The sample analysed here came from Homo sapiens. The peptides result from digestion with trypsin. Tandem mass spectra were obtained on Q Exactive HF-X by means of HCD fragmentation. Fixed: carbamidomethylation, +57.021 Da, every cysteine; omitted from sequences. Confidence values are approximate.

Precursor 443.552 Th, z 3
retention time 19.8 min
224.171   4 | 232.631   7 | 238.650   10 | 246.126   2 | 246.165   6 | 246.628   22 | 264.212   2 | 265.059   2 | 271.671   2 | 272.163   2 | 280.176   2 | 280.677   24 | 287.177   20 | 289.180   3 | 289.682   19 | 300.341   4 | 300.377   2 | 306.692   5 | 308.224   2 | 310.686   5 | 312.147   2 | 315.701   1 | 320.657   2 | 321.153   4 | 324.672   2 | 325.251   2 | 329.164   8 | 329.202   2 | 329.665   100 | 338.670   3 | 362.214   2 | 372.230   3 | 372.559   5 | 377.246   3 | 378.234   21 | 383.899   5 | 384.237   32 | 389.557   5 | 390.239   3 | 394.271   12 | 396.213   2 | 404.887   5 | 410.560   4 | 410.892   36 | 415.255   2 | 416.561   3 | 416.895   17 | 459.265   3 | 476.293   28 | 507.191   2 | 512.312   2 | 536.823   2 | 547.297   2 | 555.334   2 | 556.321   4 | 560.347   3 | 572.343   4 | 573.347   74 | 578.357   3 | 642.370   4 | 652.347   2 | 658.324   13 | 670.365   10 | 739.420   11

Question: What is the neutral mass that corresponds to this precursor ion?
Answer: 1327.634 Da; that is (m/z − 1.00728) times 3.

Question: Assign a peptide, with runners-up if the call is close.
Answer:
  R[Label:13C(6)]R[Label:13C(6)]S[Phospho]PS[Phospho]PPPTR[Label:13C(6)]	99%

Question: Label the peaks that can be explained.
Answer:
| m/z | ion |
|---|---|
| 238.650 | y4++ |
| 246.165 | b4-H3PO4++ |
| 246.628 | b3++ |
| 265.059 | int S[Phospho]P |
| 287.177 | y5++ |
| 308.224 | b2-NH3 |
| 325.251 | b2 |
| 329.665 | b5-H3PO4++ |
| 362.214 | y3-NH3 |
| 394.271 | b3-H3PO4 |
| 410.892 | prec-H3PO4+++ |
| 459.265 | y4-NH3 |
| 476.293 | y4 |
| 555.334 | y5-H2O |
| 556.321 | y5-NH3 |
| 573.347 | y5 |
| 642.370 | y6-H3PO4 |
| 658.324 | b5-H3PO4 |
| 739.420 | y7-H3PO4 |

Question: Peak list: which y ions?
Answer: y4 and y5.

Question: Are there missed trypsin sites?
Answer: Zero missed sites.

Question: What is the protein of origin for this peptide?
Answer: Serine/arginine repetitive matrix protein 1 (SRRM1, Q8IYB3), residues 547 to 556.

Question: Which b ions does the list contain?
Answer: b2 and b3.